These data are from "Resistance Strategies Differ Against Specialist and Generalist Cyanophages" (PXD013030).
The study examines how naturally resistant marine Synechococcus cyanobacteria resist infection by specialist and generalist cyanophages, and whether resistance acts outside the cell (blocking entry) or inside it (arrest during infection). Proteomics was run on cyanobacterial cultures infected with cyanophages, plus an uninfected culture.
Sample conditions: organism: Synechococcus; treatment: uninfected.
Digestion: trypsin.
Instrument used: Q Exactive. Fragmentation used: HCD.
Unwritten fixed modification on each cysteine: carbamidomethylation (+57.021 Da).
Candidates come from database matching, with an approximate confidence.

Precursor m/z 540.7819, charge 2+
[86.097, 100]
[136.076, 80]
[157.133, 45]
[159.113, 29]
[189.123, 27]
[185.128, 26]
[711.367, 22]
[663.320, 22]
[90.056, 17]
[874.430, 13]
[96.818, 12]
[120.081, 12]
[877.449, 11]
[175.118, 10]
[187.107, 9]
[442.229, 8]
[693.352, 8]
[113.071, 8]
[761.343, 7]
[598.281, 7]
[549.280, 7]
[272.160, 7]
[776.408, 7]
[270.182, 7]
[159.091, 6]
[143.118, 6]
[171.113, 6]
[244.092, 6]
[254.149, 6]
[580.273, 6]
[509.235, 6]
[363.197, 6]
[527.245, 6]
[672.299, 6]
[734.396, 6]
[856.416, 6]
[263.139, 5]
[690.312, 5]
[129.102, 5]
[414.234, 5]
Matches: unknown
Neutral mass: 1079.549 Da